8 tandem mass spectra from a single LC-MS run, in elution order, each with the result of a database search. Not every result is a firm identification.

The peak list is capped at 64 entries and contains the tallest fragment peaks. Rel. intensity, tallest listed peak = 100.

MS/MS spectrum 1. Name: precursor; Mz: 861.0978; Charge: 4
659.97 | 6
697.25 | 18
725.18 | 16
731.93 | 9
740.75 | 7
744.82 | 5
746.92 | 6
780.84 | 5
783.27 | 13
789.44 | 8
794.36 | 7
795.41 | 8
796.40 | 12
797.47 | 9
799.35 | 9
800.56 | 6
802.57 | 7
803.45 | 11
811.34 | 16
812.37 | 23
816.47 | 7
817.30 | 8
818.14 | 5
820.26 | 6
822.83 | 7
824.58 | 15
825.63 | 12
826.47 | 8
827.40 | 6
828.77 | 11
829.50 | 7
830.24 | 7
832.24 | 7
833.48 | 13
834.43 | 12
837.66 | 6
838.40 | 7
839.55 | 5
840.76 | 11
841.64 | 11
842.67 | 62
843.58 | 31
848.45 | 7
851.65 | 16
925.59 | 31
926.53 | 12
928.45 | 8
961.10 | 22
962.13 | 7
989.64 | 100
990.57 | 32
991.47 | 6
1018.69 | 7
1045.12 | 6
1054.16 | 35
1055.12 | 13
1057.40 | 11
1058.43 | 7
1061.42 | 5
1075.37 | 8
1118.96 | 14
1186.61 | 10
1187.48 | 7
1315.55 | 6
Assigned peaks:
ion	m/z
y13++	803.45
y15++	925.59
y16++	961.10
y17++	989.64
y18++	1054.16
y19++	1118.96
b7	817.30
b9	1075.37
b12++	731.93
b7-H2O	799.35
b8-H2O	928.45
b9-H2O	1057.40
b11-H2O	1315.55
Candidate: EEEGKEDEEEEEGAEDDEEESKEEEEKPK with an M+2 precursor - 90%
Chemical formula: C136H207N33O71
Monoisotopic mass: 3438.3602 Da
Intensity explained: 33%
Cleavages seen: 8 of 28
Protein match: Heat shock protein 90B (HSP90B, A0A220IUF1)

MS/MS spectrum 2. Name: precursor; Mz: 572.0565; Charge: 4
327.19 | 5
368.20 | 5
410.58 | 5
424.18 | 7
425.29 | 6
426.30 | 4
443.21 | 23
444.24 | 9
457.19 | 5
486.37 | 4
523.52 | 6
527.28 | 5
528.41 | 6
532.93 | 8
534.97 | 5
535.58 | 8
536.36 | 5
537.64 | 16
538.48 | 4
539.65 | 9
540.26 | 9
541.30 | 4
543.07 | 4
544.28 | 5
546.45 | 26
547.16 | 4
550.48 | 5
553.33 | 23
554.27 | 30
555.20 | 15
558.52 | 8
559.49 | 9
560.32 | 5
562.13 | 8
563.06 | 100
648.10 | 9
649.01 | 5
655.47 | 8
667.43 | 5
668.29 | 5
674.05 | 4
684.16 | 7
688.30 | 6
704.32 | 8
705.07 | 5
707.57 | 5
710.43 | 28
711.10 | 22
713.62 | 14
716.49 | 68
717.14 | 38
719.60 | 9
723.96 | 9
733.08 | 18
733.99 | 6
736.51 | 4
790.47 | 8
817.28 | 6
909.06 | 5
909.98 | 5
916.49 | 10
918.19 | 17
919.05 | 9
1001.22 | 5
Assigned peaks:
ion	m/z
y11++	648.10
y12++	704.32
y13++	733.08
y14++	790.47
y17++	918.19
y20+++	716.49
b5	547.16
b19++	1001.22
b20+++	713.62
y4-H2O	424.18
y13-H2O++	723.96
b7-NH3	688.30
Candidate: HPSKPSADGLC[+57.0215]RPNLVLTGHK with an M+1 precursor - 99%
Chemical formula: C98H162N32O29S
Monoisotopic mass: 2283.1906 Da
Intensity explained: 23%
Cleavages seen: 9 of 20
Protein match: Histone-binding protein RBBP4-like N-terminal domain-containing protein (CHLRE_12g523200v5, A8J5R1)

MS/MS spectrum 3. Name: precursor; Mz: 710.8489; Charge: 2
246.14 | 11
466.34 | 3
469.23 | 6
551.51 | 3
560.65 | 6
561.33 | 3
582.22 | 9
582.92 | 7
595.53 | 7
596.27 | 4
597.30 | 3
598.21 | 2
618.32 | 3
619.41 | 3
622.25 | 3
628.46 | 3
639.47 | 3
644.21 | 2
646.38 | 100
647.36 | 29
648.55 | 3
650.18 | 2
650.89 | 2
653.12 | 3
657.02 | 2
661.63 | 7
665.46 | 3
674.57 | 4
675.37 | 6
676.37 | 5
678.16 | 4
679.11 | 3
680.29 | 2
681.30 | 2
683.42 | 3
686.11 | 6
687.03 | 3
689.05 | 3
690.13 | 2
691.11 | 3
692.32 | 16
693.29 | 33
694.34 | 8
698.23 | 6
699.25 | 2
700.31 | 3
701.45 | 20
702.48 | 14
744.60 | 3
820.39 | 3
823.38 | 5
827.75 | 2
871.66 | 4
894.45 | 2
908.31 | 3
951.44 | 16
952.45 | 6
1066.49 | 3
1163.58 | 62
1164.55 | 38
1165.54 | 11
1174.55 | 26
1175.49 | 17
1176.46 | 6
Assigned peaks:
ion	m/z
y2	246.14
y5	561.33
y7	823.38
y8	894.45
y9	951.44
y10	1066.49
y11	1163.58
y11++	582.22
y12++	646.38
b5	469.23
b7	597.30
b12	1174.55
prec-H2O++	701.45
y9 M+1	952.45
y11 M+1	1164.55
b12 M+1	1175.49
Candidate: AGKPDGADFSLDAR with an M+1 precursor - 99%
Chemical formula: C60H94N18O22
Monoisotopic mass: 1418.6790 Da
Intensity explained: 55%
Cleavages seen: 8 of 13
Protein match: Uncharacterized protein (CHLRE_07g319300v5, A0A2K3DIY0)

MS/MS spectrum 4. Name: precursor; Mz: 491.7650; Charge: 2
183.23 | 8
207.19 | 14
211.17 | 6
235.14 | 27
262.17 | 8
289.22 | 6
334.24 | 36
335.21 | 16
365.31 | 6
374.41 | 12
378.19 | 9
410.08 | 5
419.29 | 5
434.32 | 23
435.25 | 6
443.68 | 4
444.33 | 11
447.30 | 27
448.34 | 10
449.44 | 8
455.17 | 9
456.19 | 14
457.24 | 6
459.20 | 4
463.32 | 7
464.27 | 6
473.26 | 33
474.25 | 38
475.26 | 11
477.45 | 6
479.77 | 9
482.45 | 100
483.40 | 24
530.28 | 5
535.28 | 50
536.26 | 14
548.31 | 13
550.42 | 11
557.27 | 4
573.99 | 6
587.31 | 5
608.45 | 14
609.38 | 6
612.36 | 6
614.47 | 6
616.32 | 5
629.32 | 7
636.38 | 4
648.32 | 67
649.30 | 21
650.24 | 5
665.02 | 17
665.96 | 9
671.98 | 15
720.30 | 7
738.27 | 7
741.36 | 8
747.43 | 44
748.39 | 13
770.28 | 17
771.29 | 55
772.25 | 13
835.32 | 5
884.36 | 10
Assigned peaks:
ion	m/z
y2	335.21
y3	434.32
y4	535.28
y5	648.32
y6	747.43
y6++	374.41
b2	235.14
b3	334.24
b4	447.30
b5	548.31
b5-H2O	530.28
b6-H2O	629.32
a2	207.19
a4	419.29
prec-H2O++	482.45
y3 M+1	435.25
b4 M+1	448.34
y4 M+1	536.26
y5 M+1	649.30
y6 M+1	748.39
Candidate: AYVLTVC[+57.0215]R with an M+1 precursor - 99%
Chemical formula: C43H72N12O12S
Monoisotopic mass: 980.5113 Da
Intensity explained: 52%
Cleavages seen: 5 of 7
Protein match: Pherophorin domain-containing protein (CHLRE_10g452250v5, A8I011)

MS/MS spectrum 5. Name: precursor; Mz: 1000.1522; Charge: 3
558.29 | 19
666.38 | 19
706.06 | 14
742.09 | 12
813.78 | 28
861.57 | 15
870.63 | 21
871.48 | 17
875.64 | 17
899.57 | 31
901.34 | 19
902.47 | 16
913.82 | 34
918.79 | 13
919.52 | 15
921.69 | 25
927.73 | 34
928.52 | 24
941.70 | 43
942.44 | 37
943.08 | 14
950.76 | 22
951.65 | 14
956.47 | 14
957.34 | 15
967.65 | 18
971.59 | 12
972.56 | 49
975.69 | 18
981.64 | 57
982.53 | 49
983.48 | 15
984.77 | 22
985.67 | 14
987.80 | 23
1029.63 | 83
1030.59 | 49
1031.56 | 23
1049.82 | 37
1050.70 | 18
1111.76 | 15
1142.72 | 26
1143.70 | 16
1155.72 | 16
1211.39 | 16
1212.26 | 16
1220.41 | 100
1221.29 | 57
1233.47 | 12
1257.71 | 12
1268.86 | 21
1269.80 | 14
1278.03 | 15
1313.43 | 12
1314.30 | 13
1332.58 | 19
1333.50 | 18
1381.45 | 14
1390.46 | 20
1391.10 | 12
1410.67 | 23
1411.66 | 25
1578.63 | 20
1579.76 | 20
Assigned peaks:
ion	m/z
y8	861.57
y10	1029.63
y11	1142.72
y12	1257.71
y17++	921.69
y19++	1049.82
y22++	1220.41
y23++	1278.03
y24++	1313.43
y25+++	913.82
b5	558.29
b8	899.57
b10	1155.72
b15++	870.63
b17++	984.77
b24++	1332.58
b25++	1390.46
b17-H2O++	975.69
b22++ or y22-H2O++	1211.39
b23++ or y23-H2O++	1268.86
y10 M+1	1030.59
y11 M+1	1143.70
Candidate: EEIADPEDKKPEGWDDIPATIADKDAK with an M+2 precursor - 99%
Chemical formula: C130H202N32O49
Monoisotopic mass: 2995.4298 Da
Intensity explained: 40%
Cleavages seen: 12 of 26
Protein match: Calreticulin (Q9STD3)

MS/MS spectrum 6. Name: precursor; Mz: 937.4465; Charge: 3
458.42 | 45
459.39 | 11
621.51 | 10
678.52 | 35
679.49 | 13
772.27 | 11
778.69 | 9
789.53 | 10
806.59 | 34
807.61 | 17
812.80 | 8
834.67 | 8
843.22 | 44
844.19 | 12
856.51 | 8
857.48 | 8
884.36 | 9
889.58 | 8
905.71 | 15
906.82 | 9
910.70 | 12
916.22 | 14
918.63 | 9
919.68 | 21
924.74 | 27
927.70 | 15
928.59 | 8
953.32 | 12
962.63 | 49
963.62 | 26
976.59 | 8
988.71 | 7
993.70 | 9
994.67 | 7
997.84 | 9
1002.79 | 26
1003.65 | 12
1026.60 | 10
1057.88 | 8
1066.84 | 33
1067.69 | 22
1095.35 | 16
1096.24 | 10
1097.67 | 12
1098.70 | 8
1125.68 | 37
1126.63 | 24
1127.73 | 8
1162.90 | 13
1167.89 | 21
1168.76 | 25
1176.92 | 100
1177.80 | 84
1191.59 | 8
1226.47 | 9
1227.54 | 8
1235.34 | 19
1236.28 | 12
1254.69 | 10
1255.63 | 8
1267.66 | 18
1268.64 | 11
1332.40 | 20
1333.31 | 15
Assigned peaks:
ion	m/z
y4	458.42
y5	621.51
y6	678.52
y7	806.59
y8	905.71
y9	962.63
y10	1125.68
y11	1254.69
b15++	843.22
b19++	1066.84
b21++	1176.92
y7-NH3	789.53
y15-H2O++	856.51
b15-H2O++	834.67
y4 M+1	459.39
y6 M+1	679.49
y7 M+1	807.61
y8 M+1	906.82
y9 M+1	963.62
y10 M+1	1126.63
y11 M+1	1255.63
Candidate: LGAVDC[+57.0215]TVHQSVC[+57.0215]Q[+0.9840]EYGVQGYPTIK - 55%; or LGAVDC[+57.0215]TVHQSVC[+57.0215]QEYGVQGYPTIK with an M+1 precursor - 20%; or LGAVDC[+57.0215]TVHQ[+0.9840]SVC[+57.0215]QEYGVQGYPTIK - 10%; or something unlisted - 15%
The 1 Da shift has two readings: isotope or deamidation.
Protein match: protein disulfide-isomerase (CHLRE_07g328150v5, A8IHI1)

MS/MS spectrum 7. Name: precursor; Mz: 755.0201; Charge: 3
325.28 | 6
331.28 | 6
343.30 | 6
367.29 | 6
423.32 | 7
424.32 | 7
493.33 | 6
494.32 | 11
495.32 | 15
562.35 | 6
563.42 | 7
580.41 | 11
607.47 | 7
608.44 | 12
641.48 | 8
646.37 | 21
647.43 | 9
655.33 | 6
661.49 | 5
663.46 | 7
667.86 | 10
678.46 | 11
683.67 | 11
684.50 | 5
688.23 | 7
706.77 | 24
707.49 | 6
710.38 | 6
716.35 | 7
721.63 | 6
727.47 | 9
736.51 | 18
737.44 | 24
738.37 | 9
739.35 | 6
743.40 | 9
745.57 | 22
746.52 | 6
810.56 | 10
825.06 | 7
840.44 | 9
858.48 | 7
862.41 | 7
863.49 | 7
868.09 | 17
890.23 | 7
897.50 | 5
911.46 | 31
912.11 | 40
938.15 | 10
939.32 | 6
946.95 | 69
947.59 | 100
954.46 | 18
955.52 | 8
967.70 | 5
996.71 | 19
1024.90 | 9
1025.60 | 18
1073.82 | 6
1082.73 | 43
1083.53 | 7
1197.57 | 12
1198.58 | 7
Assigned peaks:
ion	m/z
y3	367.29
y7	743.40
y8	840.44
y9	897.50
y10	954.46
y12	1197.57
y13++	667.86
y16++	810.56
y17++	868.09
y18++	911.46
y19++	946.95
y20++	996.71
y21++	1024.90
y22++	1082.73
b13++	655.33
y19-H2O++	938.15
b5-H2O	424.32
b13-H2O++	646.37
b14++ or y21+++	683.67
y10 M+1	955.52
y12 M+1	1198.58
Candidate: VN[+0.9840]GVASDDAVHGWGGPGGYVYGK - 75%; or something unlisted - 25%

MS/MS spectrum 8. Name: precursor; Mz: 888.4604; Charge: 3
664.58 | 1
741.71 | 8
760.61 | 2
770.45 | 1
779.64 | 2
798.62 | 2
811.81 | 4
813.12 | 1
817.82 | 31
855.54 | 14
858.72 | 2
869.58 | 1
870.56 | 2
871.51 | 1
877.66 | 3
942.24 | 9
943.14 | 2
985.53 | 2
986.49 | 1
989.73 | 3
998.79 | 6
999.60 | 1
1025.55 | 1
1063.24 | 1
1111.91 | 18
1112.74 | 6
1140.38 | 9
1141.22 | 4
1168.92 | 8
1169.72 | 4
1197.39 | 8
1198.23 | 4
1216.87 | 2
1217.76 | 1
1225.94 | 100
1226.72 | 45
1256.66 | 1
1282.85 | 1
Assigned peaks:
ion	m/z
y8	985.53
y16++	877.66
y17++	942.24
y18++	998.79
y20++	1111.91
y20+++	741.71
y21++	1140.38
y22++	1168.92
y23++	1197.39
y24++	1225.94
y24+++	817.82
y25+++	855.54
y18-H2O++	989.73
y8 M+1	986.49
Candidate: VIGGGGPELEEALLASALSQHEELSR with an M+1 precursor - 98%
Chemical formula: C114H188N32O41
Monoisotopic mass: 2661.3610 Da
Intensity explained: 70%
Cleavages seen: 10 of 25
Protein match: VHS domain-containing protein (CHLRE_06g292000v5, A0A2K3DQG7)

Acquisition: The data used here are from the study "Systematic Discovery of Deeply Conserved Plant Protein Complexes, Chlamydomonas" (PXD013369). Sampled organism(s): Chlamydomonas reinhardtii. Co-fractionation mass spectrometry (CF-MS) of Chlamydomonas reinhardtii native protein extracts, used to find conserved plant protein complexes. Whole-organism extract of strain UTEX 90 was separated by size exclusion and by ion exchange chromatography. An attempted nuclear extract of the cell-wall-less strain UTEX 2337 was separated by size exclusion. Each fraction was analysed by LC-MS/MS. Experimental condition: run type: fraction series; material: whole cells; fraction: 50. The peptides come from proteins digested with trypsin. MS/MS fragmentation: CID. Low-resolution MS/MS; allow 0.5 m/z on fragment masses.